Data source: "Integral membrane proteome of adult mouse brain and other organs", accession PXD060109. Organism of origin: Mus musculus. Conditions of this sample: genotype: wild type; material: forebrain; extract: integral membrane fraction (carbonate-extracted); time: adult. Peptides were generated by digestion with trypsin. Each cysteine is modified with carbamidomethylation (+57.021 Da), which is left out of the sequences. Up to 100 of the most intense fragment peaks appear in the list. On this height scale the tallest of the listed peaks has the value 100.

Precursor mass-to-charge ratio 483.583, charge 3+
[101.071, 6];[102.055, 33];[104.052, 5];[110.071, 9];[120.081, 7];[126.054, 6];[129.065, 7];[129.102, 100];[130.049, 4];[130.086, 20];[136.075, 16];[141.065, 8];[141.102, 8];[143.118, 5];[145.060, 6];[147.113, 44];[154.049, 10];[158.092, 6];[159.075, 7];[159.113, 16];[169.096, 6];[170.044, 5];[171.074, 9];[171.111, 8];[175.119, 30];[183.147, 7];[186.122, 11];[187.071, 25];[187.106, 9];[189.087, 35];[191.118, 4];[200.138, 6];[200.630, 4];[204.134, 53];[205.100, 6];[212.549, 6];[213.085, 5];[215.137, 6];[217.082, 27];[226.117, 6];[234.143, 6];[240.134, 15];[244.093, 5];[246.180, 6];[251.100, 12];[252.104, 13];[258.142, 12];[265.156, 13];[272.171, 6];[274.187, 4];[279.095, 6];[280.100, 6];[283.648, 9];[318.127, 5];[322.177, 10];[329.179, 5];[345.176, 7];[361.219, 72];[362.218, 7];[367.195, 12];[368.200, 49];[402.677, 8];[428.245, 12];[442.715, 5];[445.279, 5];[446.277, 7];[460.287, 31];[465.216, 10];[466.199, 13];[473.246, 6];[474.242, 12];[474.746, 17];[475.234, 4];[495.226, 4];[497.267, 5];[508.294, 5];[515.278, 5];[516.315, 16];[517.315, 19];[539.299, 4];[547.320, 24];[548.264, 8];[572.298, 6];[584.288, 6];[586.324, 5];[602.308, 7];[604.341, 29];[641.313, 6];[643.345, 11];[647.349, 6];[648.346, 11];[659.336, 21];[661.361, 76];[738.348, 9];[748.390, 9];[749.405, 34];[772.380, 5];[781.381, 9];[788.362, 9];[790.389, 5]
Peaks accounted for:
  175.119 y1
  274.187 y2
  361.219 y3
  460.287 y4
  547.320 y5
  604.341 y6
  661.361 y7
  258.142 b2
  329.179 b3
  428.245 b4
  515.278 b5
  602.308 b6
  659.336 b7
  495.226 b11^2+
  158.092 y1-NH3
  265.156 y5-H2O^2+
  586.324 y6-H2O
  643.345 y7-H2O
  322.177 y7-H2O^2+
  240.134 b2-H2O
  497.267 b5-H2O
  244.093 GEG internal
  345.176 AVSS internal
  102.055 imm. E
Candidate sequences:
  KEAVSSGEGGSVSVR (99%)
Modifications: none | Formula: C58H101N19O24 | Monoisotopic mass: 1447.7267 Da | Bond coverage: 13 of 14 | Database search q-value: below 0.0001 | Protein match: G protein-regulated inducer of neurite outgrowth 1 (Gprin1, Q3UNH4) | Location: 311-325 | Taxon: Mus musculus | Precursor neutral mass: 1447.727 Da